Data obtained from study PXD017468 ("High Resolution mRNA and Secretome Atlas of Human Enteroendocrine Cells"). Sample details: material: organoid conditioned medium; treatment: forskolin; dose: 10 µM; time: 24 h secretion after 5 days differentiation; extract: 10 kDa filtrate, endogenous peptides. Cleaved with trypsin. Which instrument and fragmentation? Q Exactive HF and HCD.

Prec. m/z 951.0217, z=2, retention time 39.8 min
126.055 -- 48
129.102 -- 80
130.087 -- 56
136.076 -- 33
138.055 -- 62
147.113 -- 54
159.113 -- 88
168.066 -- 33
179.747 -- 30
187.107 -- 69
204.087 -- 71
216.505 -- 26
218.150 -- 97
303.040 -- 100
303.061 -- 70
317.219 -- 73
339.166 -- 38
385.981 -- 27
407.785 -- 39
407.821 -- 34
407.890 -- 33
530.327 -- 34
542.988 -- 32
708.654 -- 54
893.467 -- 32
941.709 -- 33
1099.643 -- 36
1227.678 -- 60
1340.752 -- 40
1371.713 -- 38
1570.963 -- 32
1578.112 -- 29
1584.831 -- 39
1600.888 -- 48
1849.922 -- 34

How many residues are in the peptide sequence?
The peptide is 17 residues long.

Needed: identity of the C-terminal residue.
Lysine, written K.

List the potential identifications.
SVNPYLQGQRLDNVVAK (prob. 99%)

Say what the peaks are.
y1-H2O: 129.102
y1-NH3: 130.087
imm(Y): 136.076
y1: 147.113
a2: 159.113
b2: 187.107
y2: 218.150
y3: 317.219
y5: 530.327
y10: 1099.643
y11: 1227.678
y12: 1340.752
b12: 1371.713
b14: 1584.831
y14: 1600.888